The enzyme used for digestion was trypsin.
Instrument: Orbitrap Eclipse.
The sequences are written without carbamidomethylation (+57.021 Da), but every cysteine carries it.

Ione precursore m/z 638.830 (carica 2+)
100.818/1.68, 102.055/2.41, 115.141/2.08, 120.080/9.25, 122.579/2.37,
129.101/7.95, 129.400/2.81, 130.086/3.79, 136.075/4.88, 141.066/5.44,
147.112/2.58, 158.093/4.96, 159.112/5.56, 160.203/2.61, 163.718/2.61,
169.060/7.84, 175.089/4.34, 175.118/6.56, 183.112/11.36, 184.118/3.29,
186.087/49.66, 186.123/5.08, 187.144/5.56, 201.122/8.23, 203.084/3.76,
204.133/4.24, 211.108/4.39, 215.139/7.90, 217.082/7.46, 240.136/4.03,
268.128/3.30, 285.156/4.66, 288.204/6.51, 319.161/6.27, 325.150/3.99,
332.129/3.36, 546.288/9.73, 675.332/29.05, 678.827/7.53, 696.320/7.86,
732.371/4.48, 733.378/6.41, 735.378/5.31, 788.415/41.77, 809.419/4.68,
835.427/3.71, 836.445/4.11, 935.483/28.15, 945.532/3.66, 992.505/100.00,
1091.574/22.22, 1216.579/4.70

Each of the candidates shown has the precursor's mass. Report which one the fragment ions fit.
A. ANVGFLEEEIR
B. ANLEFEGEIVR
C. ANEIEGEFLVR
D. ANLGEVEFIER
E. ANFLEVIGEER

A, ANVGFLEEEIR.

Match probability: 0.99
Annotation:
992.505: y8
186.087: b2
788.415: y6
675.332: y5
935.483: y7
1091.574: y9
546.288: y4
120.080: immonium F
169.060: b2-NH3
175.118: y1
288.204: y2
158.093: a2
285.156: b3
325.150: b4-NH3
268.128: b3-NH3
102.055: immonium E